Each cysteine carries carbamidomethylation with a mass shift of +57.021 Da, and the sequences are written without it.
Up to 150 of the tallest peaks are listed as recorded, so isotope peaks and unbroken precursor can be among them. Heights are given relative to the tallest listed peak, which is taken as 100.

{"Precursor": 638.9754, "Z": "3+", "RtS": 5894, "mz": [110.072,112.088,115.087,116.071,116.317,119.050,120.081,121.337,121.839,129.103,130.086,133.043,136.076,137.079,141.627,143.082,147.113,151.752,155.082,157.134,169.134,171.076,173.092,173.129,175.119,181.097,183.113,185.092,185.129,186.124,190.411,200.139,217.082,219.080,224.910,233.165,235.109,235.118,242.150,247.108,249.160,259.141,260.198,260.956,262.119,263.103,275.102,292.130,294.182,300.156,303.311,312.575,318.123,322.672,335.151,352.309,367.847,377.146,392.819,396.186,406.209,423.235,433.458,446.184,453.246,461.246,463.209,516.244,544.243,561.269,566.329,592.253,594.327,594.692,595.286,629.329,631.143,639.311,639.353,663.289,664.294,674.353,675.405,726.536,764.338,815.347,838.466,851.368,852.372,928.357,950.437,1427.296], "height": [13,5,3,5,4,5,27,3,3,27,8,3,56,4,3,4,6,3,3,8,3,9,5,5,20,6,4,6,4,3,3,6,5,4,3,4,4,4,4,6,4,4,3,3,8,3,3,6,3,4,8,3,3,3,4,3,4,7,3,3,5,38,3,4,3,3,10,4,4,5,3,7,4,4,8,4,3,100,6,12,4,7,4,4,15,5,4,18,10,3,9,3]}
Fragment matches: 136.076 = imm Y, 120.081 = imm F, 175.119 = y1, 851.368 = y7, 764.338 = y6, 663.289 = y5, 852.372 = y7 isotope, 463.209 = y3, 950.437 = y8, 157.134 = a2, 674.353 = b6, 592.253 = y4, 377.146 = internal-DFN, 112.088 = imm R-NH3, 561.269 = b5, 544.243 = b5-NH3, 335.151 = y2, 185.129 = b2, 137.079 = imm Y isotope, 446.184 = y3-NH3, 300.156 = b3, 664.294 = y5 isotope, 318.123 = y2-NH3, 133.043 = imm C(cam)
Candidate: LADFNIYQVSTAEQCR (prob. 99%)
PTMs: only the fixed ones | Calculated monoisotopic mass: 1913.8942 Da | Precursor error: +5.3 ppm | Cleavages seen: 12 of 15 | Order not shown by the fragments: L1-A2, F4-N5, Y7-Q8

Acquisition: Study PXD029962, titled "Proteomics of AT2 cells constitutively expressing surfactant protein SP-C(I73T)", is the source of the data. Sample species: Mus musculus. Sample conditions: strain: C57BL/6J; material: isolated lung alveolar type 2 cells; genotype: Sftpc I73T knock-in with Emc3 deletion in AT2 cells (I73T/CreERT;Emc3 flox/flox). Proteins were subjected to digestion with trypsin. Note that the data were acquired on Q Exactive HF with HCD fragmentation.